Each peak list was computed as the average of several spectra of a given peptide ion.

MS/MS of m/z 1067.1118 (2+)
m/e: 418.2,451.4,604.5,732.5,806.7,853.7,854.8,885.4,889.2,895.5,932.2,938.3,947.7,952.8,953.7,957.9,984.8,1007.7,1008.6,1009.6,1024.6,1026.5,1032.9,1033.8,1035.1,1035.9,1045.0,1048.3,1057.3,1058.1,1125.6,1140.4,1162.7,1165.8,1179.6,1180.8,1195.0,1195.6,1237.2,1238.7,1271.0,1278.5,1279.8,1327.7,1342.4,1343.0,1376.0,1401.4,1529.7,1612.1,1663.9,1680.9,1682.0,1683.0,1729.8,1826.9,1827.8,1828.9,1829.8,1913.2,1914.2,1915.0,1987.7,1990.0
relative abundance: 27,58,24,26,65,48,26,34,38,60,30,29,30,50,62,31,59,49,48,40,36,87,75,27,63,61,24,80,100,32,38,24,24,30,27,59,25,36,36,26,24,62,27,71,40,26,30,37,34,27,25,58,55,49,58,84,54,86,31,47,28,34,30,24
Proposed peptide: (+304.21)-VAEQYITAFGNIAK(+304.21) - confident, 99%
Formula: C84[13C]14H157N23[15N]2O27 | Share of listed intensity explained: 23%
Annotation: 451.4 [y1]; 806.7 [y5]; 953.7 [y6]; 1024.6 [y7]; 1125.6 [y8]; 1238.7 [y9]; 1729.8 [y13]; 604.5 [b3]; 732.5 [b4]; 895.5 [b5]; 1180.8 [b8]; 1327.7 [b9]; 1612.1 [b12]; 1162.7 [b8-H2O]

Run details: Source organism: Arabidopsis thaliana. The method of fragmentation was CID. Fragment masses are of low resolution, good to about 0.5 m/z.